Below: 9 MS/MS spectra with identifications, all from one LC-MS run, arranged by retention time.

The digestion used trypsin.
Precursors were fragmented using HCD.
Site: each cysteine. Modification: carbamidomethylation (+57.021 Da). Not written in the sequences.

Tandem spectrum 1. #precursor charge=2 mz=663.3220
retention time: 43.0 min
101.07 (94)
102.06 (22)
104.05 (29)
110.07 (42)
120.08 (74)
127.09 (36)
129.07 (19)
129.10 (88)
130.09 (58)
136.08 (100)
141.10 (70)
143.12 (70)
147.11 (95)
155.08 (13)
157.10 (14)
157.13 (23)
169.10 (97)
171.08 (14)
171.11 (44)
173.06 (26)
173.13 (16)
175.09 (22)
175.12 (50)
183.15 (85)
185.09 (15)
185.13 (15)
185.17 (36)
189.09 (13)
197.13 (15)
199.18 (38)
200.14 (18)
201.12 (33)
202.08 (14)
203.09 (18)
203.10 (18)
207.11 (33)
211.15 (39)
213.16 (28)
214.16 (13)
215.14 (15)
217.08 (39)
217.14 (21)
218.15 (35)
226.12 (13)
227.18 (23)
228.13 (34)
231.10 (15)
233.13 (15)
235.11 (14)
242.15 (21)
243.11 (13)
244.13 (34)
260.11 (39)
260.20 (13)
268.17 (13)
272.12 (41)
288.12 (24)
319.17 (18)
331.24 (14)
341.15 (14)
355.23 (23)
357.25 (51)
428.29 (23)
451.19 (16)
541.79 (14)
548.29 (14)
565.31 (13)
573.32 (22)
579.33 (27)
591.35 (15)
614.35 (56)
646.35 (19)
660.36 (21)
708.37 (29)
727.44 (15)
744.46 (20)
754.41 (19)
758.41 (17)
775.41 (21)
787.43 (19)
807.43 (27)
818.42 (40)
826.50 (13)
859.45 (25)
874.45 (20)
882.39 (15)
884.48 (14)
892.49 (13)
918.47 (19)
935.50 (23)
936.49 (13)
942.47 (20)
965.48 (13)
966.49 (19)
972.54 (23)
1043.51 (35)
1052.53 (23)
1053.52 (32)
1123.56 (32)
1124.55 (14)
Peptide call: AMGMQVEGTFVR
Posterior probability: 0.90
Runners-up: none found
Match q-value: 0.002; Order taken from the database: A1-M2, G8-V11
Annotation:
m/z 175.12: y1
m/z 579.33: y5
m/z 708.37: y6
m/z 807.43: y7
m/z 935.50: y8
m/z 1123.56: y10
m/z 203.09: b2
m/z 260.11: b3
m/z 918.47: y8-NH3
m/z 175.09: a2
m/z 101.07: Q immonium
m/z 102.06: E immonium
m/z 104.05: M immonium
m/z 120.08: F immonium
Further peaks fit a co-eluting peptide: GINDQASNNGPYYYAPIK, charge 3, m/z 662.32; its peaks: y1 147.11, b2 171.11, y2 260.20, y3 357.25, y4 428.29, y5 591.35, y6 754.41

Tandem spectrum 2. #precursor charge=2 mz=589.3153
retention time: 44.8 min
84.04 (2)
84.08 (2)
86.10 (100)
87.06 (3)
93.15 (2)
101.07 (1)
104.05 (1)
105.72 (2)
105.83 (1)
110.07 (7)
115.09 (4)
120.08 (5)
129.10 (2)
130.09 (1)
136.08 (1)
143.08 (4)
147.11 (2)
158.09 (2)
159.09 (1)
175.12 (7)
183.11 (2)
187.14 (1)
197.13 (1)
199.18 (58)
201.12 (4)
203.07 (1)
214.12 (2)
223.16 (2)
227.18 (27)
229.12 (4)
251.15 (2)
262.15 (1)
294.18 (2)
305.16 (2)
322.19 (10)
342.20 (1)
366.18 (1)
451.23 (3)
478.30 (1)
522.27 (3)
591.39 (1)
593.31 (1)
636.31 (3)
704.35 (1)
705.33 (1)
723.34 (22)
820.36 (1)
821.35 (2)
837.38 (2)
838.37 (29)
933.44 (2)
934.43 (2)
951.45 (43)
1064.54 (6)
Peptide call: LLLDSNAEFR
Posterior probability: 0.99
Runners-up: none found
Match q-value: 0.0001; Order taken from the database: none
Annotation:
m/z 175.12: y1
m/z 322.19: y2
m/z 451.23: y3
m/z 522.27: y4
m/z 636.31: y5
m/z 723.34: y6
m/z 838.37: y7
m/z 951.45: y8
m/z 1064.54: y9
m/z 227.18: b2
m/z 158.09: y1-NH3
m/z 305.16: y2-NH3
m/z 705.33: y6-H2O
m/z 820.36: y7-H2O
m/z 821.35: y7-NH3
m/z 933.44: y8-H2O
m/z 934.43: y8-NH3
m/z 199.18: a2
m/z 201.12: int LD-CO
m/z 203.07: int DS
m/z 229.12: int LD
m/z 342.20: int LLD
m/z 84.04: E-H2O immonium
m/z 86.10: L/I immonium
m/z 87.06: N immonium
m/z 120.08: F immonium

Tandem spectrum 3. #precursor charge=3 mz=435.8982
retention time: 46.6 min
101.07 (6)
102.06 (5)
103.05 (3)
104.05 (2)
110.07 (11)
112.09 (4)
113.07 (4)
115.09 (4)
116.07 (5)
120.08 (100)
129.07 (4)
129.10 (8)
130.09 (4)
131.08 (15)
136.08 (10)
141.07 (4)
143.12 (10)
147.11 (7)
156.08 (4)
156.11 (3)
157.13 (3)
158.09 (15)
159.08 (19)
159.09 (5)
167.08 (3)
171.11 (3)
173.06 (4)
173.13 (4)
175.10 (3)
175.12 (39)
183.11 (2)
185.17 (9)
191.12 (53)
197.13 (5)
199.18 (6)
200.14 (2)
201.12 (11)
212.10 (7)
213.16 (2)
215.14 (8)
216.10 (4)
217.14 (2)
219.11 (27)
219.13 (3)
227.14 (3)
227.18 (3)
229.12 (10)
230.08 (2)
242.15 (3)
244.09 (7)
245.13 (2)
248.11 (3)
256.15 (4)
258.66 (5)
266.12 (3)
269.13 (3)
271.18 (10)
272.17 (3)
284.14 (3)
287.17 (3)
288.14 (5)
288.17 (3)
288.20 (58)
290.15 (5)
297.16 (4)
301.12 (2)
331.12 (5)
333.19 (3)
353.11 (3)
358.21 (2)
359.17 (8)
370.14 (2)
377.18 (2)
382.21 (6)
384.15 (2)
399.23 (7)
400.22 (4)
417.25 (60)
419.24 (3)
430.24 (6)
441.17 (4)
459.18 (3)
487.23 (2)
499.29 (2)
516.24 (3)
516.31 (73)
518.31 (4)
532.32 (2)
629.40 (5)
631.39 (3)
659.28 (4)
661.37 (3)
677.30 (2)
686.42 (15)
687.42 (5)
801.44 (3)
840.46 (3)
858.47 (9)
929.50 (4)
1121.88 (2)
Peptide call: AFASAGDGLVELR
Posterior probability: 0.99
Runners-up: none found
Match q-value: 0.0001; Order taken from the database: A1-F2
Annotation:
m/z 175.12: y1
m/z 288.20: y2
m/z 417.25: y3
m/z 516.31: y4
m/z 258.66: y4++
m/z 629.40: y5
m/z 686.42: y6
m/z 801.44: y7
m/z 858.47: y8
m/z 929.50: y9
m/z 219.11: b2
m/z 290.15: b3
m/z 377.18: b4
m/z 677.30: b8
m/z 158.09: y1-NH3
m/z 271.18: y2-NH3
m/z 399.23: y3-H2O
m/z 400.22: y3-NH3
m/z 499.29: y4-NH3
m/z 840.46: y8-H2O
m/z 359.17: b4-H2O
m/z 487.23: b6-H2O
m/z 659.28: b8-H2O
m/z 191.12: a2
m/z 101.07: int AG-CO
m/z 129.07: int AG
m/z 131.08: int AS-CO
m/z 141.07: int AS-H2O
m/z 143.12: int GL-CO
m/z 159.08: int AS
m/z 171.11: int GL
m/z 173.06: int GD
m/z 185.17: int LV-CO
m/z 201.12: int VE-CO
m/z 213.16: int LV
m/z 216.10: int SAG
m/z 229.12: int VE
m/z 230.08: int GDG
m/z 244.09: int AGD
m/z 331.12: int SAGD
m/z 102.06: E immonium
m/z 112.09: R-NH3 immonium
m/z 120.08: F immonium

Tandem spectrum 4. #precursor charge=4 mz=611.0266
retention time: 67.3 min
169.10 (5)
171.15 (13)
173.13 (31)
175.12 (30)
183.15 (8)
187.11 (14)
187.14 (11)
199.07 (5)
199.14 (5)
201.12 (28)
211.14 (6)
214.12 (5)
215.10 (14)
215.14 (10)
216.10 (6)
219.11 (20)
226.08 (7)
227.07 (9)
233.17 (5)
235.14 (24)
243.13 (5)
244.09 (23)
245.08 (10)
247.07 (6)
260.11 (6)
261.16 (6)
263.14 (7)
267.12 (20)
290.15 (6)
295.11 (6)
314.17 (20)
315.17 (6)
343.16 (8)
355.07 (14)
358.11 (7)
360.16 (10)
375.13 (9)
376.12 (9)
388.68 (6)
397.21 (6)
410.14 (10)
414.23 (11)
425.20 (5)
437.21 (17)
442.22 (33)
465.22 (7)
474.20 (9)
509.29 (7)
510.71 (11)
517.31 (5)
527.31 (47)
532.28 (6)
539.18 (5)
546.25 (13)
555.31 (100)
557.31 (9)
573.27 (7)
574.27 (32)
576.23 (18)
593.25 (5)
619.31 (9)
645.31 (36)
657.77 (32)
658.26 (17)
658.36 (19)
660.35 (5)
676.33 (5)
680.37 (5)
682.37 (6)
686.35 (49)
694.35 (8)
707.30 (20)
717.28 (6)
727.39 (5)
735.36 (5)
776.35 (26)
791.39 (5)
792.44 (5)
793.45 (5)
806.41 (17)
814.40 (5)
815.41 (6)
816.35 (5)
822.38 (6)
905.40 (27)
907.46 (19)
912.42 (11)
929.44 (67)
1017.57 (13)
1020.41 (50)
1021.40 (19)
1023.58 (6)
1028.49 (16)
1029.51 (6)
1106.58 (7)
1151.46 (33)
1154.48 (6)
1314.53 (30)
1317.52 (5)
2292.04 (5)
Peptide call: RGPMLMQDVVYMDEMAHFDR
Posterior probability: 0.99
Runners-up: none found
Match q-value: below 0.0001; Order taken from the database: R1-M4
Annotation:
m/z 175.12: y1
m/z 290.15: y2
m/z 437.21: y3
m/z 219.11: y3++
m/z 574.27: y4
m/z 645.31: y5
m/z 776.35: y6
m/z 388.68: y6++
m/z 905.40: y7
m/z 1020.41: y8
m/z 510.71: y8++
m/z 1151.46: y9
m/z 576.23: y9++
m/z 1314.53: y10
m/z 657.77: y10++
m/z 707.30: y11++
m/z 442.22: b4
m/z 555.31: b5
m/z 686.35: b6
m/z 814.40: b7
m/z 929.44: b8
m/z 465.22: b8++
m/z 1028.49: b9
m/z 425.20: b4-NH3
m/z 912.42: b8-NH3
m/z 414.23: a4
m/z 527.31: a5
m/z 171.15: int VV-CO
m/z 187.11: int DV-CO
m/z 199.14: int VV
m/z 215.10: int DV
m/z 216.10: int QD-CO
m/z 227.07: int DE-H2O
m/z 235.14: int VY-CO
m/z 244.09: int QD
m/z 245.08: int DE
m/z 247.07: int MD
m/z 260.11: int MQ
m/z 263.14: int VY
m/z 267.12: int YM-CO
m/z 295.11: int YM
m/z 314.17: int DVV
m/z 343.16: int QDV
m/z 358.11: int MDE-H2O
m/z 375.13: int MQD
m/z 376.12: int MDE
m/z 410.14: int YMD
m/z 474.20: int MQDV

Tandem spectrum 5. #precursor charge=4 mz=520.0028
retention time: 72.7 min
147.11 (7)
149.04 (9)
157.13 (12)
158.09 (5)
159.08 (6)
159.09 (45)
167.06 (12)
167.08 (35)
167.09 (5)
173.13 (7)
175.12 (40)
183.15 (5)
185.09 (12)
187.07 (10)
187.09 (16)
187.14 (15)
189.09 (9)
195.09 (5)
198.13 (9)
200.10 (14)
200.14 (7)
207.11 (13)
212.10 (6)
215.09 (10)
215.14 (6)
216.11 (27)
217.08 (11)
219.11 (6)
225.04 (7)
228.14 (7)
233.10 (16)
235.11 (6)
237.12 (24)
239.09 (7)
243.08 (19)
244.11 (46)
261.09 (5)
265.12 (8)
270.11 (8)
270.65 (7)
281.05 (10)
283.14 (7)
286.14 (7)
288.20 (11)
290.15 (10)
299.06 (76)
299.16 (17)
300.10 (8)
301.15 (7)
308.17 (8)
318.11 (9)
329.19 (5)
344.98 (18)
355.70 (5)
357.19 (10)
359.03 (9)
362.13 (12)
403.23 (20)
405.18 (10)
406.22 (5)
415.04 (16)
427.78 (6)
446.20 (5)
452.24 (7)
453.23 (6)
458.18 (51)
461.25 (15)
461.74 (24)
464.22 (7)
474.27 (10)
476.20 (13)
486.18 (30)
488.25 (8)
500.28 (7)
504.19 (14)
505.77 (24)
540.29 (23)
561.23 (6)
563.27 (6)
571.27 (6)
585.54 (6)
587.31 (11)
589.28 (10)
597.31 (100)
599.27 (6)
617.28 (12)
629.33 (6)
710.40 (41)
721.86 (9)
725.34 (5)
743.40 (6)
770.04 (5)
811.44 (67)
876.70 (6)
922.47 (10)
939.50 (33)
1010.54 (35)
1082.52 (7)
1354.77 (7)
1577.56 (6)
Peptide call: EMGWIADTYAQTIGHLDR
Posterior probability: 0.99
Runners-up: none found
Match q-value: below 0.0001; Order taken from the database: E1-M2, A6-T8
Annotation:
m/z 175.12: y1
m/z 290.15: y2
m/z 403.23: y3
m/z 540.29: y4
m/z 270.65: y4++
m/z 597.31: y5
m/z 299.16: y5++
m/z 710.40: y6
m/z 355.70: y6++
m/z 811.44: y7
m/z 406.22: y7++
m/z 939.50: y8
m/z 1010.54: y9
m/z 505.77: y9++
m/z 587.31: y10++
m/z 261.09: b2
m/z 318.11: b3
m/z 504.19: b4
m/z 617.28: b5
m/z 158.09: y1-NH3
m/z 922.47: y8-NH3
m/z 461.25: y8-H2O++
m/z 461.74: y8-NH3++
m/z 721.86: y13-H2O++
m/z 243.08: b2-H2O
m/z 300.10: b3-H2O
m/z 486.18: b4-H2O
m/z 599.27: b5-H2O
m/z 233.10: a2
m/z 476.20: a4
m/z 589.28: a5
m/z 167.09: int GH-CO
m/z 187.07: int AD
m/z 187.14: int TI-CO
m/z 189.09: int DT-CO
m/z 195.09: int GH
m/z 200.10: int AQ
m/z 207.11: int YA-CO
m/z 215.14: int TI
m/z 216.11: int GW-CO
m/z 217.08: int DT
m/z 235.11: int YA
m/z 237.12: int TY-CO
m/z 244.11: int GW
m/z 265.12: int TY
m/z 283.14: int AQT-H2O
m/z 301.15: int AQT
m/z 308.17: int IGH
m/z 357.19: int GWI
m/z 464.22: int TYAQ
m/z 159.09: W immonium

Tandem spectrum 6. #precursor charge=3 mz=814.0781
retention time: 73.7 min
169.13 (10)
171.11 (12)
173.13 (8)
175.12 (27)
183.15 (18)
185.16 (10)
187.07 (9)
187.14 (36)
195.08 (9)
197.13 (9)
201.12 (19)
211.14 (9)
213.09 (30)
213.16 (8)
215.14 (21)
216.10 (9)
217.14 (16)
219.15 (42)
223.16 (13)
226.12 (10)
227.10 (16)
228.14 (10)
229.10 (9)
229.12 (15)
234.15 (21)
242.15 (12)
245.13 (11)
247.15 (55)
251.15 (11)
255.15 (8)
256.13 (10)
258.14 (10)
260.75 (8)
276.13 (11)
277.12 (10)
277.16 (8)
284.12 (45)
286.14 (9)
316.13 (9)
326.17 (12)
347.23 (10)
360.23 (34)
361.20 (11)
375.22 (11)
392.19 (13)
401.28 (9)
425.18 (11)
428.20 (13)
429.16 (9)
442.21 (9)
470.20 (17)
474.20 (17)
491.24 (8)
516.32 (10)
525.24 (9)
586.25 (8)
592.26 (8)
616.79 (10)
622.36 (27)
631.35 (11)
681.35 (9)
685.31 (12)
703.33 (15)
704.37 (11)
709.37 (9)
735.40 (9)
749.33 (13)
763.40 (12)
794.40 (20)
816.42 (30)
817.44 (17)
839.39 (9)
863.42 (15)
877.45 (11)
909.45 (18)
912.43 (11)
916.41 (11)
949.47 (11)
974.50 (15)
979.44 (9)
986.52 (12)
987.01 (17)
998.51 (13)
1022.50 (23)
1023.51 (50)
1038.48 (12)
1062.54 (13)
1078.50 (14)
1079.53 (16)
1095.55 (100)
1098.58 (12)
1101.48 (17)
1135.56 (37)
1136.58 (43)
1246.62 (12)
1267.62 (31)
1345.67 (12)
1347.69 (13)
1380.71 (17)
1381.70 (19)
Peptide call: GPEWNANNLVHLPGFGDFQISK
Posterior probability: 0.90
Runners-up: none found
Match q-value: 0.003; Order taken from the database: G1-E3, N5-H11, G14-F15, G16-D17, F18-Q19, S21-K22
Annotation:
m/z 234.15: y2
m/z 347.23: y3
m/z 622.36: y5
m/z 794.40: y7
m/z 998.51: y9
m/z 1095.55: y10
m/z 284.12: b3
m/z 470.20: b4
m/z 616.79: b11++
m/z 1345.67: b12
m/z 491.24: y9-NH3++
m/z 979.44: b9-NH3
m/z 1078.50: b10-NH3
m/z 1038.48: b19-H2O++
m/z 256.13: a3
m/z 442.21: a4
m/z 474.20: int PGFGD

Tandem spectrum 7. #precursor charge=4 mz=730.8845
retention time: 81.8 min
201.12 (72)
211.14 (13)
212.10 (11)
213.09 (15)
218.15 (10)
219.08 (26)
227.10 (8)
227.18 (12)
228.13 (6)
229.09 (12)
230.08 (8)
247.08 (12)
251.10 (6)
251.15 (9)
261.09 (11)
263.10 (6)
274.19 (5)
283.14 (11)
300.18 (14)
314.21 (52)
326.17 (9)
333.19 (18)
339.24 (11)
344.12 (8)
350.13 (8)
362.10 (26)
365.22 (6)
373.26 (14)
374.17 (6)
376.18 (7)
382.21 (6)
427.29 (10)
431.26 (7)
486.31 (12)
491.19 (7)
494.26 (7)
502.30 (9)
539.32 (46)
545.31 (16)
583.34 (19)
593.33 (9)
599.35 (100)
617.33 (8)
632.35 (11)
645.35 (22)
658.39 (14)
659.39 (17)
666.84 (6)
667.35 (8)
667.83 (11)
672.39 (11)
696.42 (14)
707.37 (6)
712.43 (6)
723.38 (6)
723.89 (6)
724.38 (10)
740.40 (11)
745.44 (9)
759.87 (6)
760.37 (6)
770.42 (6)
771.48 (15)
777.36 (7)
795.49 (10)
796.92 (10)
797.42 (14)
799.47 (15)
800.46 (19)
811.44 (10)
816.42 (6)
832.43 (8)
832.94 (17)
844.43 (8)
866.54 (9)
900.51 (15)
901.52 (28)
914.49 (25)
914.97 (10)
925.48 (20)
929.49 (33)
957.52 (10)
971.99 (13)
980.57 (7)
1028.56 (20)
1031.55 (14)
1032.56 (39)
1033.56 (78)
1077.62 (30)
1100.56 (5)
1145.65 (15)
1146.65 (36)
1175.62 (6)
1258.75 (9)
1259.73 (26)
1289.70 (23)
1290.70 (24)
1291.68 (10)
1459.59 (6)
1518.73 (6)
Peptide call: KPIFWQEVFDNNIPDPNAVIHIWK
Posterior probability: 0.99
Runners-up: none found
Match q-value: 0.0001; Order taken from the database: K1-I3, Q6-E7, D10-N12, P14-D15, H21-I22
Annotation:
m/z 333.19: y2
m/z 583.34: y4
m/z 696.42: y5
m/z 795.49: y6
m/z 866.54: y7
m/z 980.57: y8
m/z 1077.62: y9
m/z 539.32: y9++
m/z 1289.70: y11
m/z 645.35: y11++
m/z 339.24: b3
m/z 486.31: b4
m/z 672.39: b5
m/z 929.49: b7
m/z 1028.56: b8
m/z 1175.62: b9
m/z 1518.73: b12
m/z 759.87: b12++
m/z 816.42: b13++
m/z 925.48: b23+++
m/z 283.14: int PNA
m/z 326.17: int IPD
m/z 344.12: int DNN
m/z 382.21: int PNAV
m/z 491.19: int FDNN
m/z 632.35: int PNAVIH
m/z 1290.70: y11 iso1
Further peaks fit a co-eluting peptide: TVLIMELINNVAK, charge 2, m/z 729.43; its peaks: b2 201.12, y2 218.15, b3 314.21, b4 427.29, y4 431.26, y5 545.31, y6 658.39, b7 800.46, y8 900.51, y9 1031.55

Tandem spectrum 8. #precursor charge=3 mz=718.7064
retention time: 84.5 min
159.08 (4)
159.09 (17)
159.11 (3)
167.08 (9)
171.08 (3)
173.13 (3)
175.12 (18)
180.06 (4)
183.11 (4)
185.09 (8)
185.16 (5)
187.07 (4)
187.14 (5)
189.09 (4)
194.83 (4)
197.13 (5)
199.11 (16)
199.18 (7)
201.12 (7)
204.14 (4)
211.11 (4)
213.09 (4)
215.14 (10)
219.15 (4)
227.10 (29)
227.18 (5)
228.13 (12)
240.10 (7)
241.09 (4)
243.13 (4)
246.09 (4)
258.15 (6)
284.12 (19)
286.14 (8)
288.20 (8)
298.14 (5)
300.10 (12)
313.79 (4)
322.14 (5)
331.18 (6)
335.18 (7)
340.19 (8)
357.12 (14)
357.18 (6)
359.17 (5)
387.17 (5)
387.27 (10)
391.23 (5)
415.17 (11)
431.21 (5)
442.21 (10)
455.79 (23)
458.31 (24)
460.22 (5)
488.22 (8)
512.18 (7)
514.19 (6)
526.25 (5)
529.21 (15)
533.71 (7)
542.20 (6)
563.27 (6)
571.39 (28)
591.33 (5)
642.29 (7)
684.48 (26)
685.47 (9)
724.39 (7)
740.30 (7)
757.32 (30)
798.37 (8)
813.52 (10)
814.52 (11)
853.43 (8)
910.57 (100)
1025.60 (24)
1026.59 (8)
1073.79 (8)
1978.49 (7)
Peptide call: EMGGLPEGMNLDPELLAVLR
Posterior probability: 0.99
Runners-up: none found
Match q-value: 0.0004; Order taken from the database: E1-L5, P6-L11
Annotation:
m/z 175.12: y1
m/z 288.20: y2
m/z 387.27: y3
m/z 458.31: y4
m/z 571.39: y5
m/z 684.48: y6
m/z 813.52: y7
m/z 910.57: y8
m/z 455.79: y8++
m/z 1025.60: y9
m/z 488.22: b5
m/z 300.10: b3-H2O
m/z 357.12: b4-H2O
m/z 228.13: int GGL
m/z 246.09: int MGG
m/z 284.12: int PEG
m/z 340.19: int LPE
m/z 359.17: int MNL
m/z 415.17: int PEGM
m/z 529.21: int PEGMN
m/z 642.29: int PEGMNL
m/z 814.52: y7 iso1

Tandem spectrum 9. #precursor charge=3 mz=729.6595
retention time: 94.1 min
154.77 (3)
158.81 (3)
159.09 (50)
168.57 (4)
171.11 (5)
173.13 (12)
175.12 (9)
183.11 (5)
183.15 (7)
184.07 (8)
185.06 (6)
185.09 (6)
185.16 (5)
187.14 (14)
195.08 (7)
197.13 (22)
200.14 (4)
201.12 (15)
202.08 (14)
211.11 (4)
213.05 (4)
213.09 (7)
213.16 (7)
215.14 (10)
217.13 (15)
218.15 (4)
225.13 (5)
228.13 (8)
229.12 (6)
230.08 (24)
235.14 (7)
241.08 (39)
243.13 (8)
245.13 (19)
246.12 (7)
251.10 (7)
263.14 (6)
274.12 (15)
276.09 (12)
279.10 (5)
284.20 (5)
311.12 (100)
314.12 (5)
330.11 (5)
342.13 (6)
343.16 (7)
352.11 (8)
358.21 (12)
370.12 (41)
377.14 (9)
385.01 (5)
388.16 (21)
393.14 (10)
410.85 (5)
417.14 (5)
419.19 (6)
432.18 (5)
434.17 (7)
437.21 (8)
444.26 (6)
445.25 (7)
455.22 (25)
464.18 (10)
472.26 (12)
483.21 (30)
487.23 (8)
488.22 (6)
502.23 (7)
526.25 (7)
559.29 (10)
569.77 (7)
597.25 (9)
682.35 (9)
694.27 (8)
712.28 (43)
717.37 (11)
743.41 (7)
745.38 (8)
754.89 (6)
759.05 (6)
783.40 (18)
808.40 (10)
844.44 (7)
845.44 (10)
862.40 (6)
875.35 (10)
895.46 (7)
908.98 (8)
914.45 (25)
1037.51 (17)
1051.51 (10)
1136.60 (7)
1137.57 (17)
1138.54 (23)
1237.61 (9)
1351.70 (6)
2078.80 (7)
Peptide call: (pyro)-QEEINDYASPFINSWVYE
Posterior probability: 0.90
Runners-up: none found
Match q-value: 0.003; Order taken from the database: Q1-E2, A8-V16, Y17-E18
Annotation:
m/z 311.12: y2
m/z 241.08: b2
m/z 370.12: b3
m/z 483.21: b4
m/z 597.25: b5
m/z 712.28: b6
m/z 875.35: b7
m/z 352.11: b3-H2O
m/z 694.27: b6-H2O
m/z 213.09: a2
m/z 342.13: a3
m/z 455.22: a4
m/z 343.16: int IND
m/z 358.21: int PFI
m/z 388.16: int NSW
m/z 393.14: int NDY
m/z 419.19: int YASP
m/z 445.25: int SPFI
m/z 464.18: int NDYA
m/z 472.26: int PFIN
m/z 487.23: int NSWV
m/z 559.29: int PFINS
m/z 159.09: W immonium